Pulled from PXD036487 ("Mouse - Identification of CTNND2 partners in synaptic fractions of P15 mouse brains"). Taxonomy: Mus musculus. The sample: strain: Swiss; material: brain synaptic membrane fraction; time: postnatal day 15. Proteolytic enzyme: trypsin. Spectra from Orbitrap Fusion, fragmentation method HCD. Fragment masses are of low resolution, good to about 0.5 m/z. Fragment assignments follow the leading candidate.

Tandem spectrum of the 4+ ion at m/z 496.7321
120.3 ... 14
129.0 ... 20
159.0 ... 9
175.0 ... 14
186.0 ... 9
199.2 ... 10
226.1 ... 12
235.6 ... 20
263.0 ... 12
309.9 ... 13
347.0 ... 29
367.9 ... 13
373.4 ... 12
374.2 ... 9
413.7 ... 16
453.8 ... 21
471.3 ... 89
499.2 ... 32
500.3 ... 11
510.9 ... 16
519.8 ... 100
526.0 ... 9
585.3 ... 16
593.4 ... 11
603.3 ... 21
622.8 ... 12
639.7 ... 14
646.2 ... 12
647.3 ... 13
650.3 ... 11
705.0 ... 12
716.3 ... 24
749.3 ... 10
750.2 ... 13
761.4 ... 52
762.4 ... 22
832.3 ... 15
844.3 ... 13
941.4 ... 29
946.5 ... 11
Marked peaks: 175.0 y1, 235.6 y4^2, 585.3 y5, 716.3 y6, 844.3 y7, 941.4 y8, 471.3 y8^2, 519.8 y9^2, 347.0 y9^3, 499.2 b5, 646.2 b6, 761.4 b7, 832.3 b8, 946.5 b9, 603.3 y11-H2O^2, 500.3 b5+i, 762.4 b7+i
Top candidate: AREAAFDANPPQMDSHAR - 99%
Calculated mass: 1982.9017 Da | Precursor mass error: -1.2 ppm | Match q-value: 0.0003 | Protein: EP300 interacting inhibitor of differentiation 2B (Eid2b, E9Q2Y0) | Position in protein: 117-134 | Precursor neutral mass: 1982.899 Da